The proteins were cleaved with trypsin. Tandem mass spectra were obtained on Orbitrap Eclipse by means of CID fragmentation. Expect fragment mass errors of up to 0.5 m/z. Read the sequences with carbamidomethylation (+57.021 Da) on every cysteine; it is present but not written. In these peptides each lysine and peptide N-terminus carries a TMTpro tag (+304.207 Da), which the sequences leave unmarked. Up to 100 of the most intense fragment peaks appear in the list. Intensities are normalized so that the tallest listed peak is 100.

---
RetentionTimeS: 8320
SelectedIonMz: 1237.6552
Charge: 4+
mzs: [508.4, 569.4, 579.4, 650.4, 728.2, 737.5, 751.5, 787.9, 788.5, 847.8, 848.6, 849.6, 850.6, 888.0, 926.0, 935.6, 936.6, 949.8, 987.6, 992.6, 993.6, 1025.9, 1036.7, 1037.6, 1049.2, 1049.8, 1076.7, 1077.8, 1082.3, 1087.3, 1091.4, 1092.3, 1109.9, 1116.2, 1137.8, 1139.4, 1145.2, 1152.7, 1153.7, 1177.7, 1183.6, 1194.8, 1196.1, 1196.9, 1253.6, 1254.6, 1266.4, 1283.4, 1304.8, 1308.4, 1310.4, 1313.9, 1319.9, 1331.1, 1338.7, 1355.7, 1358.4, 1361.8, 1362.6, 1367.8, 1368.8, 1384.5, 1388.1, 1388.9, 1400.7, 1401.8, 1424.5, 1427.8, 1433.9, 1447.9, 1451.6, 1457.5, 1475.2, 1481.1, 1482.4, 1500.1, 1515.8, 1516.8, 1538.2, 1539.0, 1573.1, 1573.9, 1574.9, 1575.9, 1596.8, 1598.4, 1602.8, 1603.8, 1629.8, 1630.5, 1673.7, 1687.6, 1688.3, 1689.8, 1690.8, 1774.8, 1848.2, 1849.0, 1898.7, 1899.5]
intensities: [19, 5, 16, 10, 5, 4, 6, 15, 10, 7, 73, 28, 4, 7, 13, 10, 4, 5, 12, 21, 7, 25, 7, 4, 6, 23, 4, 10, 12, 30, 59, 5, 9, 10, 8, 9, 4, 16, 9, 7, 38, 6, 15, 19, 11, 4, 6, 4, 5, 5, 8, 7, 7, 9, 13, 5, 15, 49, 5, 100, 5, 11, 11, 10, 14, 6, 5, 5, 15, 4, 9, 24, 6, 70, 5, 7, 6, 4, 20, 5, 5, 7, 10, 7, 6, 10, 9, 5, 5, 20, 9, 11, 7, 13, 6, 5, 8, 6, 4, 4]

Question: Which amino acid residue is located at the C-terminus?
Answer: K (lysine).

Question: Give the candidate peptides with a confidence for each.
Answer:
1. KEGITGPPADSSKPIGPDDAIDALSSDFTCGSPTAAGK - 99%

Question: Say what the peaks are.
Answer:
y_2	508.4
b_5(2+)	569.4
y_3	579.4
y_4	650.4
b_1	737.5
y_5	751.5
b_10(2+)	787.9
y_6	848.6
b_19(3+)	926.0
y_7	935.6
y_7+i	936.6
b_21(3+)	987.6
y_8	992.6
y_8+i	993.6
b_22(3+)	1025.9
b_4	1036.7
b_4+i	1037.6
y_19(2+)	1087.3
b_13(2+)	1091.4
b_25(3+)	1116.2
b_5	1137.8
y_9	1152.7
y_9+i	1153.7
b_27(3+)	1183.6
b_6	1194.8
y_10	1253.6
y_10+i	1254.6
b_18(2+)	1331.1
b_31(3+)	1338.7
y_36(3+)	1361.8
b_32(3+)	1367.8
y_25(2+)	1384.5
y_11	1400.7
y_11+i	1401.8
b_35(3+)	1457.5
y_12	1515.8
y_12+i	1516.8
b_22(2+)	1538.2
b_10	1574.9
b_10+i	1575.9
y_13	1602.8
y_13+i	1603.8
b_25(2+)	1673.7
y_28(2+)	1687.6
y_14	1689.8
y_14+i	1690.8
b_28(2+)	1848.2
b_29(2+)	1898.7

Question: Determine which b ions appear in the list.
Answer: b1, b4, b5, b6, b10, b13, b18, b19, b21, b22, b25, b27, b28, b29, b31, b32 and b35.

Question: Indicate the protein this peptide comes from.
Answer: Calpastatin (CAST, P20810), residues 212 to 249.

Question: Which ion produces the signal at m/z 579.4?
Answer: m/z: 579.4 | Ion: y_3 | Description: the last 3 residues (AGK), charge 1+